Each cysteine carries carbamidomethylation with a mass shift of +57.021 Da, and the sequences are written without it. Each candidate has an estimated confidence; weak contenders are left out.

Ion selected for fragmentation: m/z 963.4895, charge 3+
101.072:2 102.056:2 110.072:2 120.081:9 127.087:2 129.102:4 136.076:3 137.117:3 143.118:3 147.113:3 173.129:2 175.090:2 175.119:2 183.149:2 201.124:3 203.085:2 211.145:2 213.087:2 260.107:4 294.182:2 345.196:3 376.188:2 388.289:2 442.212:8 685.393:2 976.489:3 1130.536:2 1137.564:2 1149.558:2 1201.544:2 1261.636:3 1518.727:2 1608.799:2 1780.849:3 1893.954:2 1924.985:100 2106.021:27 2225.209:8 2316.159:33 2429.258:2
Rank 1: AMGISIPLPDIGDSGVDLTDEFQEPK(+8.01)K(+8.01), 90%
PTMs: a heavy SILAC label on K26 and a heavy SILAC label on K27
Elemental formula: C114[13C]12H202N26[15N]4O44S
Monoisotopic mass: 2887.4496 Da
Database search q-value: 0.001
Protein's organism: Gallus gallus
Precursor neutral mass: 2887.447 Da
Assigned peaks:
101.072 2 immonium Q
102.056 2 immonium E
110.072 2 unassigned
120.081 9 immonium F
127.087 2 unassigned
129.102 4 unassigned
136.076 3 unassigned
137.117 3 y1-H2O
143.118 3 unassigned
147.113 3 unassigned
173.129 2 unassigned
175.090 2 a2
175.119 2 unassigned
183.149 2 unassigned
201.124 3 unassigned
203.085 2 b2
211.145 2 unassigned
213.087 2 unassigned
260.107 4 b3
294.182 2 unassigned
345.196 3 unassigned
376.188 2 unassigned
388.289 2 y3
442.212 8 b5-H2O
685.393 2 unassigned
976.489 3 unassigned
1130.536 2 unassigned
1137.564 2 y9
1149.558 2 unassigned
1201.544 2 unassigned
1261.636 3 unassigned
1518.727 2 unassigned
1608.799 2 y14
1780.849 3 y16
1893.954 2 y17
1924.985 100 unassigned
2106.021 27 y19
2225.209 8 unassigned
2316.159 33 y21
2429.258 2 y22

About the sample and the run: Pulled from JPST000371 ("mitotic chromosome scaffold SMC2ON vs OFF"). Organism of origin: Gallus gallus. The sample: material: mitotic chromosome scaffold; silac mix: SMC2 on versus SMC2 off. Peptides were generated by digestion with trypsin. Spectrometer: LTQ Orbitrap Velos.